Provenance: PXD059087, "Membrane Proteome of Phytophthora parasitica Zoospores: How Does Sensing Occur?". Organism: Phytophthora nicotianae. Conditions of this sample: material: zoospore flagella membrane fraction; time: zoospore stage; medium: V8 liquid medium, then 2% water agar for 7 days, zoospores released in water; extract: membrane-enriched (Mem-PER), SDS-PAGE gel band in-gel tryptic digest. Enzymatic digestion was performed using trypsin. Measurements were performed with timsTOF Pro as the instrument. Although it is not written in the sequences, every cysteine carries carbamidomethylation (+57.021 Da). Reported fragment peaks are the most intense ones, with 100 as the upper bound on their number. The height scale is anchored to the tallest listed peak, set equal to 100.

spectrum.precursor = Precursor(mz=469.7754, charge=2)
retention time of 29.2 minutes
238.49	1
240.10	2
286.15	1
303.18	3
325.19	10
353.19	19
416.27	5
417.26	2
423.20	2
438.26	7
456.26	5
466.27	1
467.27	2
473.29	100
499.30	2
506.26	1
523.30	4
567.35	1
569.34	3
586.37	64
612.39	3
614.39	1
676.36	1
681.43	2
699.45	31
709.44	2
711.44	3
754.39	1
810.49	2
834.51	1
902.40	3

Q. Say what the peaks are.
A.
- y2+, 303.18
- y3+, 416.27
- y4+, 473.29
- y5+, 586.37
- y6+, 699.45
- b2+, 240.10
- b3+, 353.19
- b4+, 466.27
- y2-NH3+, 286.15
- y4-NH3+, 456.26
- y5-NH3+, 569.34
- y7-NH3+, 810.49
- b5-NH3+, 506.26
- a3+, 325.19

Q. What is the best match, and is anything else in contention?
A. [Gln->pyro-Glu]-QQLIGLQR
Match probability: 0.99

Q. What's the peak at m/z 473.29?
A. m/z: 473.29 | Ion: y4+ | Description: the last 4 residues (GLQR), charge 1+

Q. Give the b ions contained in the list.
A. b2, b3 and b4.